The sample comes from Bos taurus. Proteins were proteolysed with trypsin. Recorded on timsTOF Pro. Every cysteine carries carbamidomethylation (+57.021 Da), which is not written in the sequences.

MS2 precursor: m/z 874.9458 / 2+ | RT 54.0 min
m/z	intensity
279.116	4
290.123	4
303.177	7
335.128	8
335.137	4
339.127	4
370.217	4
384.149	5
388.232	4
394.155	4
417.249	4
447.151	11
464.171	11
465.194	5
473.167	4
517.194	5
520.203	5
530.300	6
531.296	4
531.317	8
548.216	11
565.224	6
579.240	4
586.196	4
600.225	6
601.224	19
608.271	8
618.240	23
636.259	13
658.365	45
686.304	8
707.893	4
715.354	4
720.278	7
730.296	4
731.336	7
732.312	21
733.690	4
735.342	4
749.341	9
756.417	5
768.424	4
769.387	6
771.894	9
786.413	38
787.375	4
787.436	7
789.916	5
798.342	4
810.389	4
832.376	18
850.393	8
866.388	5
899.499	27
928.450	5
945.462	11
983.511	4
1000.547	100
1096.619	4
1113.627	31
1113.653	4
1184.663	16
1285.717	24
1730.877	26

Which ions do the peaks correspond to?
303.177 y2; 335.137 b3; 447.151 b4-NH3; 464.171 b4; 465.194 internal-YETA; 530.300 y4; 565.224 b5; 618.240 b6-H2O; 636.259 b6; 658.365 y5; 707.893 y12^2; 731.336 b7-H2O; 732.312 b7-NH3; 749.341 b7; 769.387 y6-NH3; 786.413 y6; 832.376 b8-H2O; 850.393 b8; 899.499 y7; 945.462 b9-H2O; 983.511 y8-NH3; 1000.547 y8; 1096.619 y9-NH3; 1113.627 y9; 1184.663 y10; 1285.717 y11

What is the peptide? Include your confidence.
GNYETALTLQQNLQR, 0.99

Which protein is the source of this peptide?
PIWIL3 (PIWIL3, E1B838), residues 529 to 543.

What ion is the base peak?
At m/z 1000.547 the ion is y8, which denotes the last 8 residues (TLQQNLQR), charge 1+.